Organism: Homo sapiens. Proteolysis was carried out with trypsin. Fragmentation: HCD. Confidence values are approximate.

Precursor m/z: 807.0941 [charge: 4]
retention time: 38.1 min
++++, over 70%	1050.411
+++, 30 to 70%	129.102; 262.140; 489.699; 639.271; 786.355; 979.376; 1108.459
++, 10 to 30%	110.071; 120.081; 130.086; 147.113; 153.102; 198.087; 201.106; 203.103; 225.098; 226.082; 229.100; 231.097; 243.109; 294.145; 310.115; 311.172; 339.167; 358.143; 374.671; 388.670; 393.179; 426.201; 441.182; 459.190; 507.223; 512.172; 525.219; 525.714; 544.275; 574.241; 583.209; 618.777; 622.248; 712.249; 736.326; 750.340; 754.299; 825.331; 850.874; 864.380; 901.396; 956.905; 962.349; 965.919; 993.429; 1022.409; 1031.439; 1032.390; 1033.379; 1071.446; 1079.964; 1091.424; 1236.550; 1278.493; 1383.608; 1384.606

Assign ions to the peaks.
1050.411 -> b10-NH3+, 129.102 -> y1-H2O+, 979.376 -> b9-NH3+, 489.699 -> b9-H2O++, 1108.459 -> y9+, 639.271 -> b6-H2O+, 262.140 -> y2+, 786.355 -> y13++, 507.223 -> y4+, 525.219 -> b10-H2O++, 1236.550 -> y10+, 339.167 -> b3-NH3+, 243.109 -> b2+, 1031.439 -> y17++, 358.143 -> int(PME), 901.396 -> y15++, 225.098 -> b2-H2O+, 1079.964 -> y18++, 965.919 -> y16++, 229.100 -> int(PM), 201.106 -> int(PM-CO), 993.429 -> y8+, 110.071 -> Imm-H, 226.082 -> b2-NH3+, 850.874 -> y14++, 231.097 -> int(ET), 618.777 -> y10++, 622.248 -> y5+, 956.905 -> y16-H2O++, 754.299 -> b14-H2O++, 147.113 -> y1+, 750.340 -> y6+, 1091.424 -> y9-NH3+, 864.380 -> y7+, 525.714 -> b10-NH3++, 1384.606 -> y11+ iso1, 1278.493 -> b12-NH3+, 120.081 -> Imm-F, 393.179 -> y3+, 459.190 -> int(PMET), 203.103 -> int(ET-CO), 1071.446 -> y18-NH3++, 310.115 -> int(GDH), 388.670 -> b7-H2O++, 574.241 -> b11-NH3++, 130.086 -> y1-NH3+, 1383.608 -> y11+

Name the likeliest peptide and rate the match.
QNLEGDHSDAPMETETSFKN(+0.98)ENKDNMDK, 95%

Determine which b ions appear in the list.
b2.

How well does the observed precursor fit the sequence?
Referenced to the computed m/z of 807.0950, the error is -1.2 ppm.

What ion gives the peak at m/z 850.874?
The peak at m/z 850.874 is the ion y14++, which here means the last 14 residues (ETSFKNENKDNMDK), charge 2+.